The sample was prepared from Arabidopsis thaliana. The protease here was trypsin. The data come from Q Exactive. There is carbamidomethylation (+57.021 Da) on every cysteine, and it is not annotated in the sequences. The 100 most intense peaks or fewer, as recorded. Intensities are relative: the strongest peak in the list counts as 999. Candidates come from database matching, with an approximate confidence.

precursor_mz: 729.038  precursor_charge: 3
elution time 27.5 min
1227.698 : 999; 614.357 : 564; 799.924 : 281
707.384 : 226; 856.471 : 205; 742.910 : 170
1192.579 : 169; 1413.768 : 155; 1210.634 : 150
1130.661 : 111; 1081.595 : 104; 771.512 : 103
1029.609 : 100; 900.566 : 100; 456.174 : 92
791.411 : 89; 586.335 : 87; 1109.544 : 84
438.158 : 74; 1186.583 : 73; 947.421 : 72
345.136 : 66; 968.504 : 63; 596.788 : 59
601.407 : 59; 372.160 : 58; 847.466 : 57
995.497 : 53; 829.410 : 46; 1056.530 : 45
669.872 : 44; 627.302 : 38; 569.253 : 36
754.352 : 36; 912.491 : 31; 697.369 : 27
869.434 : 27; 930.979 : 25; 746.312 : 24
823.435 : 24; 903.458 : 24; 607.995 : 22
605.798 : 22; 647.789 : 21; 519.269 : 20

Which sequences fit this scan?
EDTQLNAGEPTEEGIKNVIK (99%)

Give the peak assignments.
y11 1227.698 | y11²⁺ 614.357 | y15²⁺ 799.924 | y13²⁺ 707.384 | y16²⁺ 856.471 | y14²⁺ 742.910 | y13 1413.768 | y10 1130.661 | y7 771.512 | y9 1029.609 | y8 900.566 | b4-H2O 456.174 | y15-NH3²⁺ 791.411 | y5 601.407 | y16-H2O²⁺ 847.466 | y12-H2O²⁺ 669.872 | int PTEEGI 627.302 | b5-H2O 569.253 | b7-H2O 754.352

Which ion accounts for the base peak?
The ion y11 accounts for m/z 1227.698: the last 11 residues (PTEEGIKNVIK), charge 1+.

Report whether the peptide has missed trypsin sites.
1; cleavage was missed after K16.

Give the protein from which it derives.
Protein EXECUTER 2, chloroplastic (EX2, Q94AT5), residues 282 to 301 (other genes whose proteins hold it: 2).